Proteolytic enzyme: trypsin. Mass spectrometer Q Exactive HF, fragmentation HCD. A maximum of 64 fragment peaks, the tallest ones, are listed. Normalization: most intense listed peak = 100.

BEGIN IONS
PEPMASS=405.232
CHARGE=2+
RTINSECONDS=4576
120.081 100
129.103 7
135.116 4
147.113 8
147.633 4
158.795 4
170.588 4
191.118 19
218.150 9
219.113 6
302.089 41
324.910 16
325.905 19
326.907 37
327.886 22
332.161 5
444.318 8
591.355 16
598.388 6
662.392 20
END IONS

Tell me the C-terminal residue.
K, lysine.

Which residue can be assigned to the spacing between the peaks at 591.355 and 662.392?
The peaks are 71.037 apart, matching alanine (A) with residue mass 71.037.

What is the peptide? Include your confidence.
1. FAM(ox)LLAK: 0.99

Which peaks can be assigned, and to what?
120.081 immonium F | 662.392 y6 | 191.118 a2 | 591.355 y5 | 218.150 y2 | 147.113 y1 | 444.318 y4 | 129.103 y1-H2O | 219.113 b2 | 598.388 y6-CH4SO

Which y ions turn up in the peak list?
y1, y2, y4, y5 and y6.

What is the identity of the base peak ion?
m/z 120.081: immonium F, the immonium ion of phenylalanine.

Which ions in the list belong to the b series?
b2.

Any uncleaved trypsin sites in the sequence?
None were missed.